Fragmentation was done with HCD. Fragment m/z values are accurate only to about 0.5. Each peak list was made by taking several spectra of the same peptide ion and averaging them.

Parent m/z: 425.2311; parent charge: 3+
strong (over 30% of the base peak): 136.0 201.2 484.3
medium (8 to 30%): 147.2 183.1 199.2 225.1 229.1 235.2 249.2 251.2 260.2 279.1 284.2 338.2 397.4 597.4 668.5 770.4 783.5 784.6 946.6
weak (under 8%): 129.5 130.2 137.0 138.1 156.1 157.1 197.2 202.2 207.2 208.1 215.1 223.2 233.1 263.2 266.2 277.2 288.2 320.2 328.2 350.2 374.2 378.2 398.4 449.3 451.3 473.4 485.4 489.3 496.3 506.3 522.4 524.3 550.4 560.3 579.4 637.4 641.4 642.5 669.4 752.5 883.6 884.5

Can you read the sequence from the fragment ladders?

With a charge of 3+, the precursor at m/z 425.2311 amounts to 1272.671 Da as a neutral molecule.

Series: y; read from: C-terminus; start: water plus a proton (19.018):
y1 147.2: +128.2 = K/Q
y2 260.2: +113.0 = L/I
y3 397.4: +137.2 = H
y4 484.3: +86.9 = S
y5 597.4: +113.1 = L/I
y6 668.5: +71.1 = A
y7 783.5: +115.0 = D
y8 946.6: +163.1 = Y
Between the last y ion and the whole peptide (MH+): 327.1 = residues left unassigned

Series: b; read from: N-terminus; start: a proton (1.007):
b2 229.1: +228.1 = possibly D + L/I, or E + V, or M + P, or N + N (order not shown)
b3 328.2: +99.1 = V

From these steps alone: [gap 228.1]VYDALSHL(K/Q). L is written for L/I.

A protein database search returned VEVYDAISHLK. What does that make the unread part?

228.1 Da is VE, whose residues add up to 228.111.
Whole peptide: calculated 1272.671 Da, measured 1272.671.

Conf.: 99%
Peak identities:
y(1)	147.2
y(2)	260.2
y(3)	397.4
y(3)^2	199.2
y(4)	484.3
y(5)	597.4
y(6)	668.5
y(7)	783.5
y(8)	946.6
b(2)	229.1
b(3)	328.2
a(2)	201.2
imm(Y)	136.0
y(3) isotope	398.4
y(4) isotope	485.4
y(6) isotope	669.4
y(7) isotope	784.6